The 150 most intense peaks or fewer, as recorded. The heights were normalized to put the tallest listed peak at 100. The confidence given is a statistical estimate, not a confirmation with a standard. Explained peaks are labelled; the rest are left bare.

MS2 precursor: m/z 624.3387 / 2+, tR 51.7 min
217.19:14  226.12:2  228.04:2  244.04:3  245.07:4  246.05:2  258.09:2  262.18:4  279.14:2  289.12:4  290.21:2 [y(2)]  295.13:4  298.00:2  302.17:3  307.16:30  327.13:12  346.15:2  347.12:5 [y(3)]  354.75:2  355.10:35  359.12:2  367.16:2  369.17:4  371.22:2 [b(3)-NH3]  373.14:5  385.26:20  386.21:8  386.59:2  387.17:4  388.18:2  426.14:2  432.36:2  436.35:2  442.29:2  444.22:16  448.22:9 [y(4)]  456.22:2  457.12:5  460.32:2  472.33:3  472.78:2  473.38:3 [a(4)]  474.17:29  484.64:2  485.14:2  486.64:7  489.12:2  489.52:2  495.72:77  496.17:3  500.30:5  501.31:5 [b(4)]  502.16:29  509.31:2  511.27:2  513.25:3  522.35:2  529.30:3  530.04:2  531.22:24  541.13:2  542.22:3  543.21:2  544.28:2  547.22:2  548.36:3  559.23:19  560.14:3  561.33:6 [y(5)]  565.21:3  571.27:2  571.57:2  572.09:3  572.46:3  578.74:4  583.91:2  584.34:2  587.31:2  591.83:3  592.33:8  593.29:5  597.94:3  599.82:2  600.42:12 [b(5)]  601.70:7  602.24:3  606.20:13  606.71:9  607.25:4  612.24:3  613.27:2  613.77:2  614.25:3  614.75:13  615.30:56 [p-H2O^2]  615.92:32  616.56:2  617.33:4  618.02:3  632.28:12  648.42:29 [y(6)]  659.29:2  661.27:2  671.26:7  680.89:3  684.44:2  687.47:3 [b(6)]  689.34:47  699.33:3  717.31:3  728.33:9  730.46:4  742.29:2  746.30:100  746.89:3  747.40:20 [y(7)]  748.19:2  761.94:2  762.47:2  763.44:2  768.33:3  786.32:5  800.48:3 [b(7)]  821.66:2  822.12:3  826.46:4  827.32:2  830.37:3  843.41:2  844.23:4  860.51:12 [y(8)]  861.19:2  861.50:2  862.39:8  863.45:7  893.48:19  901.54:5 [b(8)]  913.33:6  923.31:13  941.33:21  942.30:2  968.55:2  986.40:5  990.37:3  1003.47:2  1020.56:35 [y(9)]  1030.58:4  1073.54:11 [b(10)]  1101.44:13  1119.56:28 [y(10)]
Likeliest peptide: KVC(cam)LVSITGDR
Reliability: almost certain
Other candidates: none found
Modified residues: carbamidomethylation on C3
Theoretical neutral mass: 1246.6704 Da
Mass error: -6.0 ppm
Order not shown by the fragments: none

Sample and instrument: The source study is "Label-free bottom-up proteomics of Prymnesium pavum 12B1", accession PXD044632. The sample is from Prymnesium parvum. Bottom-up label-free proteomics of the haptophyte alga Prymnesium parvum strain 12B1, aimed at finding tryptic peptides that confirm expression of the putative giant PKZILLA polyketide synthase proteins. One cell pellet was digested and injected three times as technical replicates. The digest was prepared with trypsin. Setup: Orbitrap Fusion, CID. Low-resolution MS/MS; allow 0.5 m/z on fragment masses.